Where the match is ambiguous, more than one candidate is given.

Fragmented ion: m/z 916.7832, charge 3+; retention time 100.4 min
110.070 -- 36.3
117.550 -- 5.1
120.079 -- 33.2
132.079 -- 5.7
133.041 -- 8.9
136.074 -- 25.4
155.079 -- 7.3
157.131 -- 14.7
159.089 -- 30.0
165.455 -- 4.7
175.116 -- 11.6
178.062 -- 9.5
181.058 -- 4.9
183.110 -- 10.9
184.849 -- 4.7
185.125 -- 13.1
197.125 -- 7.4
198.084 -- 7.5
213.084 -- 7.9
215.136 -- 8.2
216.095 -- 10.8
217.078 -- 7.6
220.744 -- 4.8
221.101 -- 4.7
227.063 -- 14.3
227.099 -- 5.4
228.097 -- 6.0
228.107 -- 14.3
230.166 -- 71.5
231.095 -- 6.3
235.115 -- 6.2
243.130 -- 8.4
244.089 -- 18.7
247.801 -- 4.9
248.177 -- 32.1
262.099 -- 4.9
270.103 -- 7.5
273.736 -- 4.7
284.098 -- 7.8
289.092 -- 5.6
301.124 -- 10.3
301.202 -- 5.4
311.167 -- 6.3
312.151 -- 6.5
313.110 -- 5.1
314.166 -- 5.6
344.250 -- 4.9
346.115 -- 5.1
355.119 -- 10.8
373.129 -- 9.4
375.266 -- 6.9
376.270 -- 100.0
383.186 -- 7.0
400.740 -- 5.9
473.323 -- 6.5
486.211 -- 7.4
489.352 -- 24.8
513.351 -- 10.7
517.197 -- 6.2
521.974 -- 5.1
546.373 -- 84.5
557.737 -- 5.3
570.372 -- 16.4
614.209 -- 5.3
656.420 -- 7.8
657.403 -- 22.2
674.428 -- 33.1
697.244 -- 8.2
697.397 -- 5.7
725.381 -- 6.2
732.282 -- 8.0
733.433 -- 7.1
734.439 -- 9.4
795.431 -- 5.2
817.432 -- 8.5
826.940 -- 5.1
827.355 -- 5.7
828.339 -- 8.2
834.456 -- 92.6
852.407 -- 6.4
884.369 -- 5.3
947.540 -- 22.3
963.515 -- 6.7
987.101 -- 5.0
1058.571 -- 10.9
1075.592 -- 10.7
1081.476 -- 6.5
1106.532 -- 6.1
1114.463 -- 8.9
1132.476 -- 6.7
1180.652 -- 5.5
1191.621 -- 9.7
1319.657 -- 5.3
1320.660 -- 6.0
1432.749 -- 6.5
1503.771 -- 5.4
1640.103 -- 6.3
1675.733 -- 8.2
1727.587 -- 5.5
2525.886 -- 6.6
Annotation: y1 +K[TMT6plex] at 376.270, y2 +L at 489.352, y3 +G at 546.373, y4 +Q at 674.428, y5 +C[Carbamidomethyl] at 834.456, y6 +I at 947.540, y7 +Q at 1075.592, y9 +ED at 1319.657, y10 +I at 1432.749, y11 +A at 1503.771, b2 +WN at 301.124, b4 +TD at 517.197, b6 +NT at 732.282, b10 at 1132.476, y4-H2O at 656.420, y4-NH3 at 657.403, y5-NH3 at 817.432, y7-NH3 at 1058.571, b2-NH3 at 284.098, b5-NH3 at 614.209, b7-H2O at 827.355, b7-NH3 at 828.339, b8-H2O at 884.369, b10-H2O at 1114.463, internal IA-CO at 157.131, internal IA at 185.125, internal TL-H2O at 197.125, internal NT-H2O at 198.084, internal TE-H2O at 213.084, internal TL at 215.136, internal NT at 216.095, internal TD at 217.078, internal TE at 231.095, internal EI at 243.130, internal DQ at 244.089, internal C[Carbamidomethyl]Q at 289.092, internal EIA at 314.166, internal C[Carbamidomethyl]QG at 346.115, internal EDQ-H2O at 355.119, internal EDQ at 373.129, internal IEDQ at 486.211, immonium C(cam) at 133.041, immonium W at 159.089, intact tag at 230.166, y9 13C at 1320.660
Interpretation: WNTDNTLGTEIAIEDQIC[Carbamidomethyl]QGLK[TMT6plex] (prob. 99%)
Elemental formula: C115[13C]4H191N30[15N]O41S | Calculated monoisotopic mass: 2747.3639 Da | Share of listed intensity explained: 62% | Cleavages seen: 14 of 21 | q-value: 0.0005 | From protein: Non-selective voltage-gated ion channel VDAC2 (Vdac2, Q60930) | Organism: Mus musculus | Measured neutral mass: 2747.328 Da | Order taken from the database: W1-N2, T3-D4, N5-T6, L7-E10, E14-D15

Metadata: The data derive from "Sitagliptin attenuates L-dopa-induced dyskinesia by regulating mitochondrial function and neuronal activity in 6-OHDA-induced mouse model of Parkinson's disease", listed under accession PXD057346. The biological material was derived from Mus musculus. Conditions of this sample: run type: fraction series; material: striatum; mixed conditions: vehicle + L-dopa and sitagliptin + L-dopa; fraction: fraction 09. Cleaved with trypsin. Mass spectrometer: Orbitrap Exploris 240. Fragmentation method: HCD.